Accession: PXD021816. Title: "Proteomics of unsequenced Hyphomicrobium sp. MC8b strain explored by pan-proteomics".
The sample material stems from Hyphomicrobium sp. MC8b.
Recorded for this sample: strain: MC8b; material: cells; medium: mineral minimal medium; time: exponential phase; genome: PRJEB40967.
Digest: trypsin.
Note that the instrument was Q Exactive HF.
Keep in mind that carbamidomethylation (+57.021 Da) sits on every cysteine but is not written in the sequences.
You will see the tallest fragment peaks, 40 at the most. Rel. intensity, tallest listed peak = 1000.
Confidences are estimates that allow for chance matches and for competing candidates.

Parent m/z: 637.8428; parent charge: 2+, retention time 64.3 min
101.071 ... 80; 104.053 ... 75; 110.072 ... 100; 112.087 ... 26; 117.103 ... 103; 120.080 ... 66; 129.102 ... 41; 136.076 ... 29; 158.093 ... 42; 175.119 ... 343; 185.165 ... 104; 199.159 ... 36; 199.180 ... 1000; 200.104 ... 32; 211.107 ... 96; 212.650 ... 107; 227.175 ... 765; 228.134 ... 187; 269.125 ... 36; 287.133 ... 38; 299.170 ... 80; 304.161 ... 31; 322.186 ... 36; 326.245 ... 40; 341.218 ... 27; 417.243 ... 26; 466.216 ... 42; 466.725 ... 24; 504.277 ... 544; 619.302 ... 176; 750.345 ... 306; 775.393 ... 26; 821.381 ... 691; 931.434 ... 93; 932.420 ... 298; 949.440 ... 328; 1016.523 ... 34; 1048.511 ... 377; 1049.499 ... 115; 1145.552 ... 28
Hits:
* LLVQAM[Oxidation]DALER - firm, 99%
Calculated mass: 1273.6700 Da
Intensity explained: 74%
Observed mass: 1273.671 Da
Order not fixed by the main ion series: M6-A8
Ion assignments:
101.071 ... 80 = immonium Q; 104.053 ... 75 = immonium M; 110.072 ... 100 = unknown; 112.087 ... 26 = immonium R-17; 117.103 ... 103 = unknown; 120.080 ... 66 = unknown; 129.102 ... 41 = unknown; 136.076 ... 29 = unknown; 158.093 ... 42 = y1-17; 175.119 ... 343 = y1; 185.165 ... 104 = unknown; 199.159 ... 36 = unknown; 199.180 ... 1000 = a2; 200.104 ... 32 = internal-QA; 211.107 ... 96 = unknown; 212.650 ... 107 = unknown; 227.175 ... 765 = b2; 228.134 ... 187 = internal-VQ; 269.125 ... 36 = unknown; 287.133 ... 38 = y2-17; 299.170 ... 80 = internal-VQA; 304.161 ... 31 = y2; 322.186 ... 36 = unknown; 326.245 ... 40 = b3; 341.218 ... 27 = internal-LVQ; 417.243 ... 26 = y3; 466.216 ... 42 = y8-18^2; 466.725 ... 24 = unknown; 504.277 ... 544 = unknown; 619.302 ... 176 = unknown; 750.345 ... 306 = y6; 775.393 ... 26 = unknown; 821.381 ... 691 = y7; 931.434 ... 93 = y8-18; 932.420 ... 298 = y8-17; 949.440 ... 328 = y8; 1016.523 ... 34 = unknown; 1048.511 ... 377 = y9; 1049.499 ... 115 = unknown; 1145.552 ... 28 = unknown